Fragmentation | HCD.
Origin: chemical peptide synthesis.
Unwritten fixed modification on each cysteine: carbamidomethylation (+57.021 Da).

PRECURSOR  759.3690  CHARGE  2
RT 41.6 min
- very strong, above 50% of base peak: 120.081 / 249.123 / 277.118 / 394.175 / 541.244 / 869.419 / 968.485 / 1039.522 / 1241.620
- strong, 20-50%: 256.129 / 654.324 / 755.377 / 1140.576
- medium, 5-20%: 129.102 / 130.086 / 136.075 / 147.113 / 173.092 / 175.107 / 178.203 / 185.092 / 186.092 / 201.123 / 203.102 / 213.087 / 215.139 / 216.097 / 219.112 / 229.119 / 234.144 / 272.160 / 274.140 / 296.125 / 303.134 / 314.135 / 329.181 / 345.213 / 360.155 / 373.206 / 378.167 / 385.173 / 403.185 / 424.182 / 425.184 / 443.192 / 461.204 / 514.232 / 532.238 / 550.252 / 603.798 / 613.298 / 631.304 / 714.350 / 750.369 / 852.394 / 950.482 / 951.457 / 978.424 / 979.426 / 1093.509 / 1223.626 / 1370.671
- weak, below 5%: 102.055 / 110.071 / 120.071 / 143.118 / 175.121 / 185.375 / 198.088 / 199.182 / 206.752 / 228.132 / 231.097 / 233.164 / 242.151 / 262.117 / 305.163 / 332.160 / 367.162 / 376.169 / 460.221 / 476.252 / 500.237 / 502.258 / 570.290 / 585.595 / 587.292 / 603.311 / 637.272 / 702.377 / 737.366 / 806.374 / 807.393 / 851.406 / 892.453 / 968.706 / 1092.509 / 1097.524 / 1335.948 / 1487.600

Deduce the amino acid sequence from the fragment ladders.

The precursor has m/z 759.3690 and charge 2+, which gives a neutral mass of 1516.723 Da.

For the y series, read from the C-terminus and start from water plus a proton (19.018):
y1 147.113: +128.095 = K
y2 234.144: +87.031 = S
y3 394.175: +160.031 = C(+57.02)
y4 541.244: +147.069 = F
y5 654.324: +113.080 = L/I
y6 755.377: +101.053 = T
y7 869.419: +114.042 = N
y8 968.485: +99.066 = V
y9 1039.522: +71.037 = A
y10 1140.576: +101.054 = T
y11 1241.620: +101.044 = T
y12 1370.671: +129.051 = E
The gap from the last y ion to the whole peptide (MH+) is 147.06, which corresponds to F

In the b series, reading runs from the N-terminus and begins at a proton (1.007):
b2 277.118: +276.111 = tentatively E + F, order unknown
b3 378.167: +101.049 = T
b5 550.252: +172.085 = tentatively A + T, order unknown

matched_peptide = FETTAVNTLFCSK; calculated_mass = 1516.723 Da. These steps cannot tell L from I.

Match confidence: firm, 99%
Annotated peaks: 249.12 a2; 869.42 y7; 277.12 b2; 120.08 F immonium; 968.49 y8; 541.24 y4; 394.18 y3; 1039.52 y9; 1241.62 y11; 1140.58 y10; 755.38 y6; 256.13 internal TTA-H2O; 654.32 y5; 378.17 b3; 234.14 y2; 185.09 internal TT-H2O; 360.16 b3-H2O; 129.10 y1-H2O; 852.39 y7-NH3; 147.11 y1; 274.14 internal TTA; 532.24 b5-H2O; 329.18 internal NTL; 461.20 b4-H2O; 130.09 y1-NH3; 215.14 internal TL; 175.11 internal TT-CO; 216.10 internal NT; 373.21 internal TTAV; 213.09 internal ET-H2O; 631.30 b6-H2O; 403.19 internal ETTA; 750.37 precursor-H2O²⁺; 950.48 y8-H2O; 173.09 internal TA; 272.16 internal TAV; 203.10 internal TT; 550.25 b5; 1370.67 y12; 951.46 y8-NH3; 102.06 E immonium; 231.10 internal ET; 376.17 y3-H2O; 476.25 internal NTLF; 737.37 y6-H2O; 851.41 y7-H2O; 198.09 internal NT-H2O